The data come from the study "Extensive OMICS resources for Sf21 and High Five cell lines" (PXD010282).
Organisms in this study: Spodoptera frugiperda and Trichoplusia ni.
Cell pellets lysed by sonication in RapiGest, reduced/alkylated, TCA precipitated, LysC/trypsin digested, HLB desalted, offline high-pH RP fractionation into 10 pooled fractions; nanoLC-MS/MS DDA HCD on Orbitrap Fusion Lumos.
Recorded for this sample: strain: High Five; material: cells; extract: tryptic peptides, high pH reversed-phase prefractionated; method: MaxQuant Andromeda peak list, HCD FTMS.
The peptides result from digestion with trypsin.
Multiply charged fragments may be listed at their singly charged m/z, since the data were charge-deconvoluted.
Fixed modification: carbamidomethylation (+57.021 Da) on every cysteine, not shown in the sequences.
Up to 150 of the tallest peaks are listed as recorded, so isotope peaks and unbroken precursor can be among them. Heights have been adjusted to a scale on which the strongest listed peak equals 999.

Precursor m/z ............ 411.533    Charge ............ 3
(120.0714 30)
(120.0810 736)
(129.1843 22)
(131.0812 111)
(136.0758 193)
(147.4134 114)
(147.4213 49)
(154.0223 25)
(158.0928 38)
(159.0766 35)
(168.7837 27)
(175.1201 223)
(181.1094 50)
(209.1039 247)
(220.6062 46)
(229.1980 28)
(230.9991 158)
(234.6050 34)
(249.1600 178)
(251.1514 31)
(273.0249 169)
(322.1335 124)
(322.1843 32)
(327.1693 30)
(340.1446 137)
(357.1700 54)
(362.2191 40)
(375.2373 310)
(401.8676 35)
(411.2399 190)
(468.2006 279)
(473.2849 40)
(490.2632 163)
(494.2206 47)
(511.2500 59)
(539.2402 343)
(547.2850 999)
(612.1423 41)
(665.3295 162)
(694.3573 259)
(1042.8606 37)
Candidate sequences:
* HAMQAFGDSLR | high, 99%
Modified residues: none
Formula: C52H81N17O16S
Share of listed intensity explained: 67%
Neutral mass: 1231.577 Da
Order not fixed by the main ion series: H1-A2, S9-L10
Ions assigned:
- y5, 547.2850
- imm F, 120.0810
- b5, 539.2402
- y3, 375.2373
- b4, 468.2006
- y6, 694.3573
- b2, 209.1039
- y1, 175.1201
- y4, 490.2632
- b3, 340.1446
- b3-H2O, 322.1335
- a2, 181.1094
- y1-NH3, 158.0928
- b4^2, 234.6050